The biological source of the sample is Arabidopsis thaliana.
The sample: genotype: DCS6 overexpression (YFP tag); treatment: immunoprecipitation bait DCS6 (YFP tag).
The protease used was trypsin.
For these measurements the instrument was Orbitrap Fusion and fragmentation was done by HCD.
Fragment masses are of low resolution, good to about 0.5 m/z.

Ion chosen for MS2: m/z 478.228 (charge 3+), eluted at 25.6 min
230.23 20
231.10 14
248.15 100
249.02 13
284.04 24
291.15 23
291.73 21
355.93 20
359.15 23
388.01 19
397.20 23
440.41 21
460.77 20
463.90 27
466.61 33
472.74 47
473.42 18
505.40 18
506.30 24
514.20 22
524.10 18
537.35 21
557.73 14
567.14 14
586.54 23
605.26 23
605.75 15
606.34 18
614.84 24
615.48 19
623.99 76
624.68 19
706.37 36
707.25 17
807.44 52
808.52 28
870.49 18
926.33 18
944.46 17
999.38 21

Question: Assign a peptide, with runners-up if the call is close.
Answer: WGGSTHTTVEETK
Conf.: 0.99

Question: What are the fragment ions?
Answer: y(2) 248.15 | y(12) 2+ 623.99 | y(7) 807.44 | y(8) 2+ 472.74 | y(6) 706.37 | y(7) isotope 808.52 | y(4) 506.30 | y(12)-H2O 2+ 614.84 | y(3)-H2O 359.15 | y(5) 605.26 | y(6) isotope 707.25 | y(8) 944.46

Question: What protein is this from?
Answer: MA3 DOMAIN-CONTAINING TRANSLATION REGULATORY FACTOR 1 (MRF1, Q94BR1), residues 276 to 288; number of other genes with the same peptide: 1.